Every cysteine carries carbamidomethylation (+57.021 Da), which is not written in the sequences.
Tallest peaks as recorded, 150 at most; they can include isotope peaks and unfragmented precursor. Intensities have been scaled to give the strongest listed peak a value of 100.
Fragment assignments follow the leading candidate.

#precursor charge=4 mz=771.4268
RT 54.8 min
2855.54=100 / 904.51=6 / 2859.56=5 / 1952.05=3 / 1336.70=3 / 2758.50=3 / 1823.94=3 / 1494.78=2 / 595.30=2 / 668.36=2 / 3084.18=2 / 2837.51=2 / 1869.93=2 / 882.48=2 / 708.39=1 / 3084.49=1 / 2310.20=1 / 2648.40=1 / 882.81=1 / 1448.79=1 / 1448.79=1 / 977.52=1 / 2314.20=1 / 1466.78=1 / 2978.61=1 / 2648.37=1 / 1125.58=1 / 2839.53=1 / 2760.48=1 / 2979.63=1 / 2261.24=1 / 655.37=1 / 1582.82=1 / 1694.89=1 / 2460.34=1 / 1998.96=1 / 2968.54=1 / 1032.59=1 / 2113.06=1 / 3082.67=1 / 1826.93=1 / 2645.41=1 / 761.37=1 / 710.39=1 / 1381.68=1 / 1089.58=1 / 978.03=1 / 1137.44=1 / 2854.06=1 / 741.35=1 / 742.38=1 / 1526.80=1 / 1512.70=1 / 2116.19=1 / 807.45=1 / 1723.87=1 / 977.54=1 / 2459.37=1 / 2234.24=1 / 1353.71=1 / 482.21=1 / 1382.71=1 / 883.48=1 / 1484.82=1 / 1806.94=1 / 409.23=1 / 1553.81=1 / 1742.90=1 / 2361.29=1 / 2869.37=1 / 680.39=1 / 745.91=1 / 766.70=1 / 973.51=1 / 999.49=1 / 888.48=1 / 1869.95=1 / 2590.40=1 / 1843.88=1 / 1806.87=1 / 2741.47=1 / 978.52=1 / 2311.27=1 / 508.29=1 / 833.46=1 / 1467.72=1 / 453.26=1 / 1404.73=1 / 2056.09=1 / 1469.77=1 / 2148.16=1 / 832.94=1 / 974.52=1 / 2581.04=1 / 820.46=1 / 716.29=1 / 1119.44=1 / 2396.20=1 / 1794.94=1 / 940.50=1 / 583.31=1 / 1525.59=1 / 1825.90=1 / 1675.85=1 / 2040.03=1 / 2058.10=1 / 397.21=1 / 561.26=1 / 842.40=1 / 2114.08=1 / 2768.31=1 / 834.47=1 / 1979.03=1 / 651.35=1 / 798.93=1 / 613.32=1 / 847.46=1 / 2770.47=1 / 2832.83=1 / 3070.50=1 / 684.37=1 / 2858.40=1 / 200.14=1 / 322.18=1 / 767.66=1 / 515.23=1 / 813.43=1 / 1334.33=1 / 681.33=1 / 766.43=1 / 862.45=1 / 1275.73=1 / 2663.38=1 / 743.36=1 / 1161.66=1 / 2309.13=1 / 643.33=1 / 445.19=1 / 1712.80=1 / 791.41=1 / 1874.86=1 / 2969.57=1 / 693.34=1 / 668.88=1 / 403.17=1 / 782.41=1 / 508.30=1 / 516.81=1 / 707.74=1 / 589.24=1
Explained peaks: 200.14 (a2+); 397.21 (internal PLGE); 508.29 (y8-NH3++); 516.81 (y8++); 595.30 (y4+); 708.39 (y5+); 807.45 (y6+); 820.46 (y20+++); 882.48 (y22+++); 882.81 (y22+++ iso1); 904.51 (y7+); 1161.66 (y9+); 1484.82 (y25++); 2116.19 (y17+); 2645.41 (y22+); 2741.47 (y23-NH3+); 2758.50 (y23+); 2837.51 (y24-H2O+); 2855.54 (y24+); 3082.67 (precursor+)
Putative peptide: NIPLGEVEDRKDEILSLEKPVIIFCR
Confidence: 60%
Neutral mass: 3081.678 Da

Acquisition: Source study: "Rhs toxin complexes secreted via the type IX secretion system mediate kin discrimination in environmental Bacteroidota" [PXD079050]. The sample originates from Chryseobacterium nematophagum. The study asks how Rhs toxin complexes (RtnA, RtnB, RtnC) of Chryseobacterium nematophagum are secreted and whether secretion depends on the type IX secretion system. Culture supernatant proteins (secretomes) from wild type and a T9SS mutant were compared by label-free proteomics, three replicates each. Sample details: material: culture supernatant (secreted proteins); time: overnight culture; extract: TCA precipitation. The digestion used trypsin. Instrument of acquisition: timsTOF HT.